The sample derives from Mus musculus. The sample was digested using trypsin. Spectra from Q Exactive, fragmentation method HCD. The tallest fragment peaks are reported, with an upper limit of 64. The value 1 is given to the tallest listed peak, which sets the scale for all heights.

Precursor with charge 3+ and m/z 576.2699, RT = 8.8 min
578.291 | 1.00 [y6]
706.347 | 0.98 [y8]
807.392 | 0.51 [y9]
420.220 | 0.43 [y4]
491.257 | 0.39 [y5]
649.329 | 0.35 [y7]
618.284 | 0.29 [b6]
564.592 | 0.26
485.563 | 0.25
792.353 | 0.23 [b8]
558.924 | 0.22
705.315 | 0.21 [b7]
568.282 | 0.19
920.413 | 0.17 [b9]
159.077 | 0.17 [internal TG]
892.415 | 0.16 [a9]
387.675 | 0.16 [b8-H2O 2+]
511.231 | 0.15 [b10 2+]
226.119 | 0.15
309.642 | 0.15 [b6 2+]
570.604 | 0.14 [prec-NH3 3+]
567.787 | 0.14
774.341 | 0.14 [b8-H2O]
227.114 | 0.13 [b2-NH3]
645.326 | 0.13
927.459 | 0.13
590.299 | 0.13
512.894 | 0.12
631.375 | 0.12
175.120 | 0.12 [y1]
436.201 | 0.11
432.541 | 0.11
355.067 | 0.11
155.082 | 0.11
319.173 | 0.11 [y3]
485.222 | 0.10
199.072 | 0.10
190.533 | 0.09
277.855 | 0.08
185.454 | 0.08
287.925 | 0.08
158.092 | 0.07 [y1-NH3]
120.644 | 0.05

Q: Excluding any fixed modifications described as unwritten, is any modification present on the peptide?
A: No, there is none to report.

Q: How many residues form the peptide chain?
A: Number of residues: 18.

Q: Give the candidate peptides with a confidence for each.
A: SRTGSESSQTGASATSGR
Probability correct: 0.99

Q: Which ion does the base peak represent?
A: m/z 578.291, ion y6, the last 6 residues (SATSGR), charge 1+.

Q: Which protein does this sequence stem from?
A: Eukaryotic translation initiation factor 4B (Eif4b, Q8BGD9), residues 418 to 435.

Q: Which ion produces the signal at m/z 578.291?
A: The annotation at m/z 578.291 is y6, which stands for the last 6 residues (SATSGR), charge 1+.